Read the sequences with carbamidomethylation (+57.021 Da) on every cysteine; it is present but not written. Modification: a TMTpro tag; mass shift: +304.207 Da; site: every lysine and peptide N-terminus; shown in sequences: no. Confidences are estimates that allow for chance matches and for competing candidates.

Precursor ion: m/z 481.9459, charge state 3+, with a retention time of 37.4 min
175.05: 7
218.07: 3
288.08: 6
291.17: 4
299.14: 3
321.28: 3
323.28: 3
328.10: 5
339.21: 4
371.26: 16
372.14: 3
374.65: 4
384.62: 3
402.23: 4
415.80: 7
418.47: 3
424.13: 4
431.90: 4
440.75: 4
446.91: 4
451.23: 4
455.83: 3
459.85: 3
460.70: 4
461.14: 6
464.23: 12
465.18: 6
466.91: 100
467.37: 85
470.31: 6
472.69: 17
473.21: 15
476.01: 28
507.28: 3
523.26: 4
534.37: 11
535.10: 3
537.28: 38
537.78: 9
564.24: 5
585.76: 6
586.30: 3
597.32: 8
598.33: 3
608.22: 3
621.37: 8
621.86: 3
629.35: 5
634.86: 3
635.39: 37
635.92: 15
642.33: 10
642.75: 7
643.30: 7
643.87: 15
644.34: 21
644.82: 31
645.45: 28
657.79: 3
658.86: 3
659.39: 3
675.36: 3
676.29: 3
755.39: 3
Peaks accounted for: 175.05 (y1 +R) | 371.26 (y3 +PV) | 597.32 (y5 +PE) | 755.39 (y7 +GT) | 472.69 (b6²⁺) | 537.28 (b7²⁺ +E) | 635.39 (b9²⁺ +PV) | 464.23 (b6-NH3²⁺ or b6-H2O²⁺) | 476.01 (prec-H2O³⁺) | 372.14 (y3 M+1) | 598.33 (y5 M+1)
Top candidate: VREGTPEPVR (0.95)
Modifications: only the fixed ones
Calculated monoisotopic mass: 1442.8166 Da
Share of listed intensity explained: 25%
Backbone bonds with an ion: 5 of 9
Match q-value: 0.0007
Protein: Alanine-rich protein (KY5_1831c, A0A291Q559)
Residues: 70-79
Precursor neutral mass: 1442.816 Da
Residues whose order the peaks leave open: V1-E3, G4-T5, P8-V9

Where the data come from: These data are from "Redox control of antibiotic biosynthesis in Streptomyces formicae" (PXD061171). Source organism: Streptomyces formicae. The sample: material: whole-cell biomass; medium: SFM agar; time: 5 days growth. The proteins underwent trypsin digestion. These are CID spectra acquired on Orbitrap Eclipse. Fragment m/z values are accurate only to about 0.5.